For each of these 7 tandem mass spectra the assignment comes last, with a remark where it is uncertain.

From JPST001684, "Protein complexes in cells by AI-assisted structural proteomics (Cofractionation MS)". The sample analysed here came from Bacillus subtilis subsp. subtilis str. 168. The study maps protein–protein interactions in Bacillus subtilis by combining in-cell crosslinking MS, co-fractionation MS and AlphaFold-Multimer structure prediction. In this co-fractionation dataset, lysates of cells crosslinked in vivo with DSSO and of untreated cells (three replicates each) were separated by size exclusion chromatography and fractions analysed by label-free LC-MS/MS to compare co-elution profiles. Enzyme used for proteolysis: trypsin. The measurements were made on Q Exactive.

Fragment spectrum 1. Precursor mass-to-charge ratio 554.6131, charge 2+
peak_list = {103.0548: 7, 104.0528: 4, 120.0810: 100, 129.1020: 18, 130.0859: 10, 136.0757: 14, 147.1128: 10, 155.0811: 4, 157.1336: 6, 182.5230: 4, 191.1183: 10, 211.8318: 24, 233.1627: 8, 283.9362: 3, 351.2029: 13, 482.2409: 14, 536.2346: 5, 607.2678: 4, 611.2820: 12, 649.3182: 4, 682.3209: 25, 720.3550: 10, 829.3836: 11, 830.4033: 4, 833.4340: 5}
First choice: not identified

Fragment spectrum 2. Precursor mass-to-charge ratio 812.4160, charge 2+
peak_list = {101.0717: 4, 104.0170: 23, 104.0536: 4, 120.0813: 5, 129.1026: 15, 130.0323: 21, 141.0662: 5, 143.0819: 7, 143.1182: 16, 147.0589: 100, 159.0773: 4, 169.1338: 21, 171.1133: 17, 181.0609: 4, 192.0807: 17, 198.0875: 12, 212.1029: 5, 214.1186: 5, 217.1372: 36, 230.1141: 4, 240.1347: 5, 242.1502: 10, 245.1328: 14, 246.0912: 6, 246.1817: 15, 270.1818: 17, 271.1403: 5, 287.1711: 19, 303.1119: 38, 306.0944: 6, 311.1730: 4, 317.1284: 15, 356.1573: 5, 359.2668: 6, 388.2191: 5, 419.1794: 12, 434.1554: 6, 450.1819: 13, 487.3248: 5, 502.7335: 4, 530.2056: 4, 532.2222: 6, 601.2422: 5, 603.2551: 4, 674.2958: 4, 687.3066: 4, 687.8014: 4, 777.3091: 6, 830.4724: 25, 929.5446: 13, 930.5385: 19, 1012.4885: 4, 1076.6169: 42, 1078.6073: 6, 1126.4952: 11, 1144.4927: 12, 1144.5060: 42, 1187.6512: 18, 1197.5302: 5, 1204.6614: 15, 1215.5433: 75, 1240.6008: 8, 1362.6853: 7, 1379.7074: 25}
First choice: unassigned

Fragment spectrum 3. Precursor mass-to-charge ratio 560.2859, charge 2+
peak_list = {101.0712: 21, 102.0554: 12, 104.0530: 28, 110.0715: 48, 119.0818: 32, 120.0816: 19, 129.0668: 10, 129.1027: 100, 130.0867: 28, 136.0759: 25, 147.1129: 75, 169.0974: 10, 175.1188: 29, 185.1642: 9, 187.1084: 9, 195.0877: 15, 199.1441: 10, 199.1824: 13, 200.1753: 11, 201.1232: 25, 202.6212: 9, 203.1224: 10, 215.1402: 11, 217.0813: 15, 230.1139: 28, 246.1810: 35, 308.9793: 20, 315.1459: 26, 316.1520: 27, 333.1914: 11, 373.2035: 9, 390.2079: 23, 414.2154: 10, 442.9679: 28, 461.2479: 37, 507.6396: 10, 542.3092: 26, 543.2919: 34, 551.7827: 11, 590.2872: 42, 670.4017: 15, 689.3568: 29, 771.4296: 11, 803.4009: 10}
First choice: no reliable match

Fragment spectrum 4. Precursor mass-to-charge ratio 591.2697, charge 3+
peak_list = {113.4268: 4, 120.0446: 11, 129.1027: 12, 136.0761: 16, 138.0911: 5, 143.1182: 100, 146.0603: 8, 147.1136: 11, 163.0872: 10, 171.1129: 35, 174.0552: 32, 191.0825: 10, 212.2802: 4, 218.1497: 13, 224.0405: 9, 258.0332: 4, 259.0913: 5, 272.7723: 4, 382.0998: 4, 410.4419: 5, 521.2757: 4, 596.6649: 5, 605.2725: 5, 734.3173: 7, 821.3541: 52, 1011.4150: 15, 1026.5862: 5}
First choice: no peptide assigned

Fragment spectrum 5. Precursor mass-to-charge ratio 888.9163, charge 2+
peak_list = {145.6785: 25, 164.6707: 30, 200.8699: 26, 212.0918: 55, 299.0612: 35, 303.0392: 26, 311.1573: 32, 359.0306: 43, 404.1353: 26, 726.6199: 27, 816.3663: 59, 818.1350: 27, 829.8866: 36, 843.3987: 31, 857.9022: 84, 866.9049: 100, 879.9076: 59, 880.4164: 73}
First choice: no confident match

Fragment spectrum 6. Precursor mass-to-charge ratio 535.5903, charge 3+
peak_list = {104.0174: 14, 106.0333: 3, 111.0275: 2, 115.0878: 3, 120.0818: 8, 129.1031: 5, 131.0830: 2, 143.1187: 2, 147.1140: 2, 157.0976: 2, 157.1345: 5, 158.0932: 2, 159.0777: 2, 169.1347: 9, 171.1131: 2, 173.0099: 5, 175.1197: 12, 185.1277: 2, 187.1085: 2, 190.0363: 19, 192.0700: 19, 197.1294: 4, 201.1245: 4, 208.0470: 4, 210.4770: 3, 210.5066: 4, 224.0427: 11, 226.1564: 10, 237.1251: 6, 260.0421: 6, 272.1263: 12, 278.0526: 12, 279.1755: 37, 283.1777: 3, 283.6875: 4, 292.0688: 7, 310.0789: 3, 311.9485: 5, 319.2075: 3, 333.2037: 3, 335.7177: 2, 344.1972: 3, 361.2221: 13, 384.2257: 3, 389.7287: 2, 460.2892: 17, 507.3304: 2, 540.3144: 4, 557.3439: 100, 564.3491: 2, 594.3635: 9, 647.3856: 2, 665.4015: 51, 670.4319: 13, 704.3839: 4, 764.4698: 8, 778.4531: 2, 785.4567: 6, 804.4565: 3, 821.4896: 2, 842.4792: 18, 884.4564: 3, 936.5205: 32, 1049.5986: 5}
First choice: no peptide assigned

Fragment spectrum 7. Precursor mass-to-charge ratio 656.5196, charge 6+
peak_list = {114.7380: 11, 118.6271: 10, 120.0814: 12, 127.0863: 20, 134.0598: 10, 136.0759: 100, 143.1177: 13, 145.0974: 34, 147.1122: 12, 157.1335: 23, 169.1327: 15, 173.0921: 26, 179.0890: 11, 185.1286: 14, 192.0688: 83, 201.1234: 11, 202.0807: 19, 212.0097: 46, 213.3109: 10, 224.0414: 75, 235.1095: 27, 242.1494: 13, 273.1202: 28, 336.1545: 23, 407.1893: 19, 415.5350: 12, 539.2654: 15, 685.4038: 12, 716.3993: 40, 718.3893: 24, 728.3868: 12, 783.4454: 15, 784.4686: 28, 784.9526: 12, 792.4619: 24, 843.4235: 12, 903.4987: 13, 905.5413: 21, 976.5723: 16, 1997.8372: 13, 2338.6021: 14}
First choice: no reliable match